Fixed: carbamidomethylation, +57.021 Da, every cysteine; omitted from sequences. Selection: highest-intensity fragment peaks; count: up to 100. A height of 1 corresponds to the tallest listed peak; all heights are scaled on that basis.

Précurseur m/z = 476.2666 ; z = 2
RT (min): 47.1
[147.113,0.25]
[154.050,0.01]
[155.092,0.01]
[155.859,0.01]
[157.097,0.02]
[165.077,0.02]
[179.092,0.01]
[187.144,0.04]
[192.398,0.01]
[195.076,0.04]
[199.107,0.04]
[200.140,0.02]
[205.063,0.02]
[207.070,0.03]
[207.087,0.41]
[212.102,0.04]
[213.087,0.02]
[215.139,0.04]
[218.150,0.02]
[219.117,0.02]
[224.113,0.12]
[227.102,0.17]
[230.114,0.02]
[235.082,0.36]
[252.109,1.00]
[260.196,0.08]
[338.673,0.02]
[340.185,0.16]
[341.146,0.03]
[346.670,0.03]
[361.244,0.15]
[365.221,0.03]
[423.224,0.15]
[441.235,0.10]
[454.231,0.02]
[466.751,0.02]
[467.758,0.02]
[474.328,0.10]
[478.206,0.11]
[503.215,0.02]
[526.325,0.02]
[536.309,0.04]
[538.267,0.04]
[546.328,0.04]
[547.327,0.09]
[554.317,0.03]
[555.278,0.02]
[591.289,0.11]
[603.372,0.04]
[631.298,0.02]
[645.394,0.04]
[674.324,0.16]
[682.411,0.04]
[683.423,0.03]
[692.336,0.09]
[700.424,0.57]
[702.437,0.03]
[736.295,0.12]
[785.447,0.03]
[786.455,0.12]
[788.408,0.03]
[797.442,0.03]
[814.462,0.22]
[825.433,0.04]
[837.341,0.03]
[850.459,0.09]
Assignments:
y_1: 147.113
internal LT-CO: 187.144
internal PE-CO: 199.107
internal NP: 212.102
internal LT: 215.139
a_2: 224.113
internal PE: 227.102
b_2-NH3: 235.082
b_2: 252.109
y_2: 260.196
internal PEL: 340.185
internal NPE: 341.146
b_6 2+: 346.670
y_3: 361.244
internal PELT: 441.235
internal NPEL: 454.231
precursor-NH3 2+: 467.758
y_4: 474.328
b_4: 478.206
internal PELTL: 554.317
b_5: 591.289
y_5: 603.372
b_6-H2O: 674.324
y_6-H2O: 682.411
b_6: 692.336
y_6: 700.424
y_7-NH3: 797.442
y_7: 814.462
Leading candidate: HNPELTLK
Match confidence: 99%
Mass error: +0.1 ppm
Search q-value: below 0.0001
Protein match: LysR family transcriptional regulator (B9G79_13235, A0A1Z3NAF6)
Location: 117-124
Stretches of unproven order: none

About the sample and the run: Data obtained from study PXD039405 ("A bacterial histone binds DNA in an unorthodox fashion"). Experimental condition: organism: Bdellovibrio bacteriovorus; material: cells; extract: whole cell extract; method: Q Exactive, HCD, 120 min gradient. Digestion was done with trypsin. Ions fragmented via HCD.